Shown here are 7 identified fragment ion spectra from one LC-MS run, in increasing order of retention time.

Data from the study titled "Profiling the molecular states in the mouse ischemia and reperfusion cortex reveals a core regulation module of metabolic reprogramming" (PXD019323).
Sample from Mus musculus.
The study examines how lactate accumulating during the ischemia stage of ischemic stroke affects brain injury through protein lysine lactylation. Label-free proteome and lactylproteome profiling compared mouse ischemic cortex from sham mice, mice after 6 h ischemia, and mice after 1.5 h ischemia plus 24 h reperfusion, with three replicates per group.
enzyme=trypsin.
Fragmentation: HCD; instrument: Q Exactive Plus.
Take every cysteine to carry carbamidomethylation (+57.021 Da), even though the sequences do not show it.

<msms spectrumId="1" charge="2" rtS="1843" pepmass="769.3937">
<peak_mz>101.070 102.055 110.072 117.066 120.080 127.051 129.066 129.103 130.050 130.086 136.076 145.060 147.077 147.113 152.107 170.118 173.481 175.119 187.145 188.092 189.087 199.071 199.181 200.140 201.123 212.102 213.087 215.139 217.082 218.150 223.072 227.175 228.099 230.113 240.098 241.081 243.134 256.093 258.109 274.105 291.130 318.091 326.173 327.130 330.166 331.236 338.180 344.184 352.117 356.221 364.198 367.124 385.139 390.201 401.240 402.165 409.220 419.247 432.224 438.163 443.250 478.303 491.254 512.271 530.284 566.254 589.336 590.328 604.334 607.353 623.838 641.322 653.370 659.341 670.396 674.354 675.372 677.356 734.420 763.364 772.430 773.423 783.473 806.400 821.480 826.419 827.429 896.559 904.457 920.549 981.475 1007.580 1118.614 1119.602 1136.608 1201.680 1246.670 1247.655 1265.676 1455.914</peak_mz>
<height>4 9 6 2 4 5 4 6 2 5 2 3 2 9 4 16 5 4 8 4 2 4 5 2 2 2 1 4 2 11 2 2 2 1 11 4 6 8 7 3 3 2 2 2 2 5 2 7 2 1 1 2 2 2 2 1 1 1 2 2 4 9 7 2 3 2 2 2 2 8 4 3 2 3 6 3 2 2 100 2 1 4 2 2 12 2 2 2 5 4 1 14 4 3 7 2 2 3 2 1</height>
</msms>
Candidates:
1. GSEQESVK(hib)EFLAK - 90%
Chemical formula: C67H108N16O25 | Precursor mass error: +3.7 ppm | Explained intensity: 35% | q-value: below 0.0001 | Species: Mus musculus
Interpreted peaks:
mz,ion
1007.580,y8
821.480,y6
218.150,y2
478.303,y4
147.113,y1
102.055,imm(E)
256.093,b3-H2O
607.353,y5
491.254,K(hib)EF internal
129.103,y1-H2O
331.236,y3
127.051,b2-H2O
130.086,y1-NH3
120.080,imm(F)
101.070,imm(Q)
920.549,y7
1118.614,y9-H2O
443.250,VK(hib)E internal
623.838,y10-H2O(2+)
274.105,b3
530.284,ESVK(hib) internal
1247.655,y10-NH3
1119.602,y9-NH3
145.060,b2
390.201,EFL internal
200.140,y2-H2O
604.334,K(hib)EFL internal
117.066,a2
401.240,SVK(hib) internal
385.139,b4-NH3
1246.670,y10-H2O
589.336,y5-H2O
201.123,y2-NH3
402.165,b4

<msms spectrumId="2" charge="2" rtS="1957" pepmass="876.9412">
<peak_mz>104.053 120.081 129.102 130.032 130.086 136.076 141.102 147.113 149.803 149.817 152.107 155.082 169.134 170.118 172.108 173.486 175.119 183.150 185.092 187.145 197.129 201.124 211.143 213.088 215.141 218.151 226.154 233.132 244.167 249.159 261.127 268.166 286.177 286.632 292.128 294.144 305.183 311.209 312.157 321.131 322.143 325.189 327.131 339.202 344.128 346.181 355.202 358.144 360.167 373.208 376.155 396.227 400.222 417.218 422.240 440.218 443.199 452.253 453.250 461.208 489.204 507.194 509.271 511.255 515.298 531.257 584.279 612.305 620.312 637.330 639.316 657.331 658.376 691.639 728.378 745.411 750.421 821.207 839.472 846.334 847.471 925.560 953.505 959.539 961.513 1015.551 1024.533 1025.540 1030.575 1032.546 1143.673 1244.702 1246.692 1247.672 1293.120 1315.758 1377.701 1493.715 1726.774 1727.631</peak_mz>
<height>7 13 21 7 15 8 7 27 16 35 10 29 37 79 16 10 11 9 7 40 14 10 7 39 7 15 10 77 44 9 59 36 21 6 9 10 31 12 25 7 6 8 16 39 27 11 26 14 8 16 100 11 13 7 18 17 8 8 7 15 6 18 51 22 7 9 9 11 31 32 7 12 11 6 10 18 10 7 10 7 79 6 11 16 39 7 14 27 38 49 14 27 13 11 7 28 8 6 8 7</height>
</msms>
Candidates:
1. M(ox)LDMK(hib)ANPIQGFSAK - 90%
Chemical formula: C76H125N19O24S2 | Precursor mass error: +5.3 ppm | Explained intensity: 46% | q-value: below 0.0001 | Species: Mus musculus
Interpreted peaks:
mz,ion
376.155,b3
847.471,y8
233.132,a2
261.127,b2
509.271,y5
1032.546,y10
339.202,PIQ internal
961.513,y9
637.330,y6
305.183,y3
620.312,y6-NH3
147.113,y1
312.157,b3-CH4SO
129.102,y1-H2O
507.194,b4
130.086,y1-NH3
218.151,y2
461.208,DMK(hib) internal
358.144,b3-H2O
197.129,b2-CH4SO
120.081,imm(F)
400.222,K(hib)AN internal
1246.692,y11
657.331,b5-CH4SO
396.227,ANPI internal
201.124,y2-NH3
750.421,y7
292.128,GFS internal
531.257,MK(hib)AN internal
325.189,NPI internal
452.253,y4
443.199,b4-CH4SO
453.250,NPIQ internal
104.053,imm(M)
417.218,MK(hib)A internal

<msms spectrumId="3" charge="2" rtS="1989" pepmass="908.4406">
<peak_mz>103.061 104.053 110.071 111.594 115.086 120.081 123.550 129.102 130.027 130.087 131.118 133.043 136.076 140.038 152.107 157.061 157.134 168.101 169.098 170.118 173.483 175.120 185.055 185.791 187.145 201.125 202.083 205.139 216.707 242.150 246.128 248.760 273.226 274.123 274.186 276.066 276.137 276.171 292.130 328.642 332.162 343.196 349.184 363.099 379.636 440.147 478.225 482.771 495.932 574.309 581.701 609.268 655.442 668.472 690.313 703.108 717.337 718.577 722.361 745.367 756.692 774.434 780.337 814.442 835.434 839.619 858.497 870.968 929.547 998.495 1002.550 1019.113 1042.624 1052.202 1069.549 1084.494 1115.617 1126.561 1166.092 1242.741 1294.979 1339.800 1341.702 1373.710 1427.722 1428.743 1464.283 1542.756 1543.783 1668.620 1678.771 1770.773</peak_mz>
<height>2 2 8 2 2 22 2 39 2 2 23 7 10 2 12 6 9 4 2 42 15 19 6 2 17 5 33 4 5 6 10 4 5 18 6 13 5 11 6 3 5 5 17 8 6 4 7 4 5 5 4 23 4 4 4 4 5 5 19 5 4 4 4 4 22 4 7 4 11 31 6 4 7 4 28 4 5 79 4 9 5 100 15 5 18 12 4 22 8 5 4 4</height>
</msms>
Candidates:
1. LCDSK(hib)GAYLLMESSR - 90%
Chemical formula: C76H126N20O27S2 | Precursor mass error: +6.8 ppm | Explained intensity: 37% | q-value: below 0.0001 | Species: Mus musculus
Interpreted peaks:
mz,ion
1126.561,y10
998.495,y8
1069.549,y9
609.268,y5
1542.756,y13
835.434,y7
722.361,y6
175.120,y1
274.123,b2
1427.722,y12
349.184,y3
136.076,imm(Y)
246.128,a2
363.099,CDS internal
478.225,y4
133.043,imm(C(cam))
292.130,GAY internal
332.162,y3-NH3
343.196,K(hib)GA internal
690.313,b5
104.053,imm(M)

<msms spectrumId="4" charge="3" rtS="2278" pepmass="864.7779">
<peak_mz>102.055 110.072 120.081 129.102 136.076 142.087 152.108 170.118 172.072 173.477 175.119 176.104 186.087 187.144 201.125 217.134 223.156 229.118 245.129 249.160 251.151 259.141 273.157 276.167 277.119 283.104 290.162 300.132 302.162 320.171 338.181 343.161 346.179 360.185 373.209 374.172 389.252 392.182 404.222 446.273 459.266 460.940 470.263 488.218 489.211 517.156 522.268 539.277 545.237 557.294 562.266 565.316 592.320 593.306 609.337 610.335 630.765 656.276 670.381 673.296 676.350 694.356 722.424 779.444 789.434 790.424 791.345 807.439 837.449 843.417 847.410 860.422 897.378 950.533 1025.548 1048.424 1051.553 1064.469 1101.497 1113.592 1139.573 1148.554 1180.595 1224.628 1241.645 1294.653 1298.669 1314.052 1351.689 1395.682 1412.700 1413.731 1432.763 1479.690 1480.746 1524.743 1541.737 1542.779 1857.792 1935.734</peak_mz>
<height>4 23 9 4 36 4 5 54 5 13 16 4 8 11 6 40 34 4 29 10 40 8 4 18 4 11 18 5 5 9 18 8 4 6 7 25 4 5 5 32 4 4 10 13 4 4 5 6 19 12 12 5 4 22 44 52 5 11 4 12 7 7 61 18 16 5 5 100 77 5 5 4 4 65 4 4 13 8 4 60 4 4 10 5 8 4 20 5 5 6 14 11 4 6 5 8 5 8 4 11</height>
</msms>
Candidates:
1. HISPSAK(hib)PFENGQYLDIYGITR - 90%
Chemical formula: C118H178N30O36 | Precursor mass error: +3.8 ppm | Explained intensity: 72% | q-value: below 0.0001 | Species: Mus musculus
Interpreted peaks:
mz,ion
807.439,b7
837.449,y7
950.533,y8
722.424,y6
1113.592,y9
609.337,y5
217.134,PF-CO internal
251.151,b2
136.076,imm(Y)
223.156,a2
446.273,y4
245.129,PF internal
374.172,PFE internal
110.072,imm(H)
593.306,b6
1298.669,y11
545.237,PFENG internal
338.181,b3
276.167,y2
779.444,a7
789.434,b7-H2O
175.119,y1
1412.700,y12
1051.553,b9
488.218,PFEN internal
673.296,PFENGQ internal
557.294,y9(2+)
470.263,PSAK(hib) internal
1180.595,b10
120.081,imm(F)
320.171,b3-H2O
1524.743,y13-NH3
1241.645,y10
186.087,GQ internal
343.161,SPSA internal
259.141,y2-NH3
373.209,SAK(hib) internal
1395.682,y12-NH3
201.125,IS internal
392.182,YLD internal
522.268,b5
1224.628,y10-NH3
404.222,b7(2+)
172.072,NG internal
1541.737,y13
300.132,NGQ internal
389.252,y3
229.118,LD internal
1294.653,b11
102.055,imm(E)
277.119,FE internal

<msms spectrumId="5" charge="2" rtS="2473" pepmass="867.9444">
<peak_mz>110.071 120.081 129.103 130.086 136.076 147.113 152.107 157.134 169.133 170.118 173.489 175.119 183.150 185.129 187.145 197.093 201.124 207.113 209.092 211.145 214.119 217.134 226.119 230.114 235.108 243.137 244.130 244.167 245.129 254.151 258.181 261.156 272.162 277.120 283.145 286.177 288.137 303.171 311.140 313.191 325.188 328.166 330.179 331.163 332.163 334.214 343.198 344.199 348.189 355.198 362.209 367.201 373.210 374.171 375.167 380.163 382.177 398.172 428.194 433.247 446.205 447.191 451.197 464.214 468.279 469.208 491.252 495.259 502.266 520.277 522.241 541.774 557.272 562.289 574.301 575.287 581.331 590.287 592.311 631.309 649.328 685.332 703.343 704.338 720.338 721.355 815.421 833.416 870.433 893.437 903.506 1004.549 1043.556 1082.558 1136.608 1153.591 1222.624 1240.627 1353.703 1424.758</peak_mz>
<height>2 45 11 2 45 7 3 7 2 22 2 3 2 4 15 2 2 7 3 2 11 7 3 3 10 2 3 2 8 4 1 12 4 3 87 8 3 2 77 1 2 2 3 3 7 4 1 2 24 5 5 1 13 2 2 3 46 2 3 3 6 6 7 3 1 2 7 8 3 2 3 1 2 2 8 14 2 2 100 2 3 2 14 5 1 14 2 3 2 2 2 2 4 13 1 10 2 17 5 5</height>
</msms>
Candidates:
1. FYALSAK(hib)FEPFSNK - 90%
Chemical formula: C84H119N17O23 | Precursor mass error: +4.5 ppm | Explained intensity: 81% | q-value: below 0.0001 | Species: Mus musculus
Interpreted peaks:
mz,ion
592.311,y5
283.145,a2
311.140,b2
382.177,b3
120.081,imm(F)
136.076,imm(Y)
348.189,y3
1240.627,b10
575.287,y5-NH3
703.343,y6-H2O
721.355,y6
373.210,SAK(hib) internal
1082.558,y8
261.156,y2
129.103,y1-H2O
235.108,YA internal
1153.591,y9
245.129,PF internal
286.177,AK(hib) internal
574.301,y5-H2O
495.259,b4
491.252,K(hib)FE internal
332.163,PFS internal
157.134,AL-CO internal
207.113,YA-CO internal
217.134,PF-CO internal
147.113,y1
446.205,PFSN internal
1353.703,y11
355.198,SAK(hib)-H2O internal
1424.758,y12
362.209,K(hib)F internal
254.151,ALS-H2O internal
272.162,ALS internal
185.129,AL internal
334.214,K(hib)F-CO internal
433.247,AK(hib)F internal
244.130,y2-NH3
330.179,y3-H2O
331.163,y3-NH3
277.120,FE internal
520.277,SAK(hib)F internal
201.124,LS internal
130.086,y1-NH3
1222.624,b10-H2O
562.289,AK(hib)FE internal
374.171,FEP internal
343.198,ALSA internal
258.181,AK(hib)-CO internal

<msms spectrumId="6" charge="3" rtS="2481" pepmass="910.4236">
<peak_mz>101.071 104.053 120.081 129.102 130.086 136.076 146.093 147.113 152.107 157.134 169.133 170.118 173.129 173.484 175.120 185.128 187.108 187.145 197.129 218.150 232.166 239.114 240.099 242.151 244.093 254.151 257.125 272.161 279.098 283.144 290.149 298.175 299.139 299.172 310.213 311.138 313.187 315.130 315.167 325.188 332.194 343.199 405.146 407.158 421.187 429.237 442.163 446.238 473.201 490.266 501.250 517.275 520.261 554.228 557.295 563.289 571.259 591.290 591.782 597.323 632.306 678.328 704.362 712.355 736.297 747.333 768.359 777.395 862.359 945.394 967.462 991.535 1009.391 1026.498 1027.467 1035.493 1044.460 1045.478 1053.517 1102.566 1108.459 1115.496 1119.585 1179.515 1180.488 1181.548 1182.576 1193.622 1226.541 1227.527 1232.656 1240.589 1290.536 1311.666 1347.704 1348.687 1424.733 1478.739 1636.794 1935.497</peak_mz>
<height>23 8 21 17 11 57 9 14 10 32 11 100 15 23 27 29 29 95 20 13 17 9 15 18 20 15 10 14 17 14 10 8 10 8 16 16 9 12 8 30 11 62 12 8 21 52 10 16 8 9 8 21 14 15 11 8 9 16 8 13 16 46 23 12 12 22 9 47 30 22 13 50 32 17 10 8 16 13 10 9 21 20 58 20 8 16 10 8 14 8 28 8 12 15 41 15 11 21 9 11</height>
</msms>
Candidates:
1. DVK(hib)QFYDQALQQAVM(ox)DDDANNAK - 90%
Chemical formula: C115H177N31O44S | Precursor mass error: +7.4 ppm | Explained intensity: 32% | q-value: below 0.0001 | Species: Mus musculus
Interpreted peaks:
mz,ion
136.076,imm(Y)
429.237,b3
1009.391,y9
862.359,y8
187.108,a2
704.362,b5
101.071,imm(Q)
945.394,y9-CH4SO
747.333,y7
517.275,y5
120.081,imm(F)
1108.459,y10
1179.515,y11
1115.496,y11-CH4SO
129.102,y1-H2O
632.306,y6
1044.460,y10-CH4SO
446.238,y4
1181.548,b9
554.228,QFYD internal
147.113,y1
218.150,y2
1290.536,y12-NH3
315.130,DQA internal
130.086,y1-NH3
557.295,b4
332.194,y3
490.266,K(hib)QF internal
313.187,QAL internal
315.167,y3-NH3
407.158,YDQ internal
299.172,QAV internal
104.053,imm(M)

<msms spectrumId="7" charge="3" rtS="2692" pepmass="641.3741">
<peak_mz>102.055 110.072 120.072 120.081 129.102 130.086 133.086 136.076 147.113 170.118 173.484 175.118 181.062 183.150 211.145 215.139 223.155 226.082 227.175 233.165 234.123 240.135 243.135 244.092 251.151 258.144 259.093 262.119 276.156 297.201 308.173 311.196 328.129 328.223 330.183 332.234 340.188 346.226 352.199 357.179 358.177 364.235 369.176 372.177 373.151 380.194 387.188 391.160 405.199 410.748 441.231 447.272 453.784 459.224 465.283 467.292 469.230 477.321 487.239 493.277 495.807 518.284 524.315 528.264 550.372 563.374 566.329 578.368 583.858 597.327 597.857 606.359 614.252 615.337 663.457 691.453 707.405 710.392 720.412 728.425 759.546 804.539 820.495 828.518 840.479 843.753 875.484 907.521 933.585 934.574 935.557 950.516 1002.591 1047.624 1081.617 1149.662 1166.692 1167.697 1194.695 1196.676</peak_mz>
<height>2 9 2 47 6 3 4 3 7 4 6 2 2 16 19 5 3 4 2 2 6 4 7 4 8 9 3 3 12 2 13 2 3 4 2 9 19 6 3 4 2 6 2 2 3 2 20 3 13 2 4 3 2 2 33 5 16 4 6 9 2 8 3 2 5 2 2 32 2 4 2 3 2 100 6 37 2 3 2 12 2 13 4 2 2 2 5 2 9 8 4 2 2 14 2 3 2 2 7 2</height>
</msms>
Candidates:
1. LK(hib)HLIIENFIPLEEK - 90%
Chemical formula: C91H148N20O25 | Precursor mass error: +4.2 ppm | Explained intensity: 82% | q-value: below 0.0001 | Species: Mus musculus
Interpreted peaks:
mz,ion
615.337,y5
120.081,imm(F)
691.453,b5
465.283,b3
578.368,b4
387.188,y3-H2O
340.188,PLE internal
211.145,IP internal
469.230,PLEE internal
183.150,IP-CO internal
1047.624,b8
405.199,y3
308.173,y5(2+)
804.539,b6
728.425,y6
276.156,y2
933.585,b7
110.072,imm(H)
258.144,y2-H2O
518.284,y4
251.151,HL internal
243.135,IE internal
1194.695,b9
147.113,y1
129.102,y1-H2O
234.123,NF-CO internal
364.235,HLI internal
346.226,b5(2+)
663.457,a5
875.484,y7
215.139,IE-CO internal
550.372,a4
467.292,b7(2+)
244.092,EN internal
597.327,y5-H2O
226.082,EN-H2O internal
328.223,b2
357.179,IEN internal
477.321,HLII internal
352.199,K(hib)H internal
259.093,EE internal
223.155,HL-CO internal
130.086,y1-NH3
524.315,b8(2+)
262.119,NF internal
447.272,b3-H2O
373.151,ENF-H2O internal
391.160,ENF internal
227.175,LI internal
720.412,y12-H2O(2+)
597.857,b9(2+)
102.055,imm(E)
372.177,LEE internal
1167.697,a9 M+1
311.196,b2-NH3
1166.692,a9